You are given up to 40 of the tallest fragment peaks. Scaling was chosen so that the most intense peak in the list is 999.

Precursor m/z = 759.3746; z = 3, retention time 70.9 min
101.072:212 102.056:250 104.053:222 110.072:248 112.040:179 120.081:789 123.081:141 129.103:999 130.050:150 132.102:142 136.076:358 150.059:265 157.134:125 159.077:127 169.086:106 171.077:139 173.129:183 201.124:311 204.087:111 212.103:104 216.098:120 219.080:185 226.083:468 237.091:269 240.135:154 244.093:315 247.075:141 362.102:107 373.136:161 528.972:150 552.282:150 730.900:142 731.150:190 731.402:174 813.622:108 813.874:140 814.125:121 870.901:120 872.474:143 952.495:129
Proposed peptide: [+42.0106]-SNEPPPPYPGGPTAPLLEEKSG
P(correct): 60%
Neutral mass: 2275.102 Da
Annotation: 226.08 is b2-H2O, 136.08 is Y immonium, 244.09 is b2, 102.06 is a1, 373.14 is b3, 130.05 is b1, 552.28 is int(PPPPY), 872.47 is y8, 952.50 is y19++, 216.10 is a2, 212.10 is int(PGG)

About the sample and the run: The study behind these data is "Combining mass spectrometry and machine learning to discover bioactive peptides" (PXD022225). Sample from Mus musculus. Sample conditions: material: brain; strain: C57BL/KS; genotype: Lepr db/+; health: lean control; time: age 15 weeks. The experiment did not involve protease digestion of the sample. Peptides were fragmented with HCD.